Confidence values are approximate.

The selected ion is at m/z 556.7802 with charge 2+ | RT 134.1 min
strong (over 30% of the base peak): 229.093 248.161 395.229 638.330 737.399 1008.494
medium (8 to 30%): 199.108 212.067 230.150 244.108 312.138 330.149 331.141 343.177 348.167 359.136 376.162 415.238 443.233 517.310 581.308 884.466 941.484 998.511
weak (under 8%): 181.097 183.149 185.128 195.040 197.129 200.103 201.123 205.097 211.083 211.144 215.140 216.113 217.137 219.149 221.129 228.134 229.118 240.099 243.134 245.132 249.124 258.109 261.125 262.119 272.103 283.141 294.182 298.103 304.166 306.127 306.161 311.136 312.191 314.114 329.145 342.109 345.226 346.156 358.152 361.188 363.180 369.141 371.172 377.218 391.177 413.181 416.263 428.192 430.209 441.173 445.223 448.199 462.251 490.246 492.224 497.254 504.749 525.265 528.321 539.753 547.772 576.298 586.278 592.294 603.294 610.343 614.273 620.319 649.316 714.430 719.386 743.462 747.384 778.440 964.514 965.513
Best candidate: NGGFVGWFTK (firm)
Modified residues: none
Calculated mass: 1111.5451 Da
Precursor error: +0.7 ppm
Intensity explained: 62%
Bond coverage: 8 of 9
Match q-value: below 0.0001
Organism: Chlorobaculum tepidum
Neutral mass: 1111.546 Da
Peaks accounted for:
* 205.097 = int GF
* 211.083 = b_3-18
* 212.067 = b_3-17
* 216.113 = int GW-28
* 221.129 = int FT-28
* 229.093 = b_3
* 230.150 = y_2-18
* 244.108 = int GW
* 248.161 = y_2
* 249.124 = int FT
* 262.119 = int GGF
* 304.166 = int GFV
* 343.177 = int VGW
* 348.167 = a_4
* 358.152 = b_4-18
* 359.136 = b_4-17
* 361.188 = int GGFV
* 376.162 = b_4
* 377.218 = y_3-18
* 391.177 = int GWF
* 395.229 = y_3
* 490.246 = int FVGW
* 492.224 = int GWFT
* 547.772 = precursor-18^2
* 581.308 = y_4
* 620.319 = y_5-18
* 638.330 = y_5
* 719.386 = y_6-18
* 737.399 = y_6
* 884.466 = y_7
* 941.484 = y_8
* 998.511 = y_9

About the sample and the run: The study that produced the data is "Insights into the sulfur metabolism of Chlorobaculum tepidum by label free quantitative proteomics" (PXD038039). Species: Chlorobaculum tepidum TLS. The sample: material: whole cell lysate; time: 40 hours post incubation. The enzyme used for digestion was trypsin. Fragmented by HCD.